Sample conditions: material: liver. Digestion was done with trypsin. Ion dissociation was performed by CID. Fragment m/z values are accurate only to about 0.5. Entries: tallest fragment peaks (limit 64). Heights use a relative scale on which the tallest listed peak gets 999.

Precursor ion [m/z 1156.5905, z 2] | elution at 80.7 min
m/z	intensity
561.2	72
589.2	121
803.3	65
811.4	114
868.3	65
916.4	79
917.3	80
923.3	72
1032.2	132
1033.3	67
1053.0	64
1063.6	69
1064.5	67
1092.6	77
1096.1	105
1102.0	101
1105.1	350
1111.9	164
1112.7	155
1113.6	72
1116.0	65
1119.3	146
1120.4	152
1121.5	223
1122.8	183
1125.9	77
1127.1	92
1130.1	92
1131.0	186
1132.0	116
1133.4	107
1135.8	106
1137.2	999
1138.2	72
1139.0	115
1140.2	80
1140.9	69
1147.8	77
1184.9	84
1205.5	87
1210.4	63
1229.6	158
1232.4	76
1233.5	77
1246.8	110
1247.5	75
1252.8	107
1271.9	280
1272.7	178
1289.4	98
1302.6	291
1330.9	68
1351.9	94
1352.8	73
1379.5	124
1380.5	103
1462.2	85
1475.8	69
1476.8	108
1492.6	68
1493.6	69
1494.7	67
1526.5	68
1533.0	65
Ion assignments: 589.2 [b6-NH3], 803.3 [b8-NH3], 916.4 [b9-NH3], 1032.2 [y11], 1033.3 [y11 iso1], 1063.6 [b10-NH3], 1092.6 [y22(2+)], 1119.3 [y12], 1232.4 [y13], 1379.5 [y14], 1380.5 [y14 iso1], 1492.6 [y15], 1493.6 [y15 iso1]
Peptide candidates:
1. QPLGPIDVLFLSGGTDGQDGPTK (confidence 90%)
Modifications: none | Formula: C102H162N26O35 | Matched intensity: 15% | Backbone bonds with an ion: 6 of 22 | Measured neutral mass: 2311.166 Da | Order taken from the database: P2-V8, G13-K23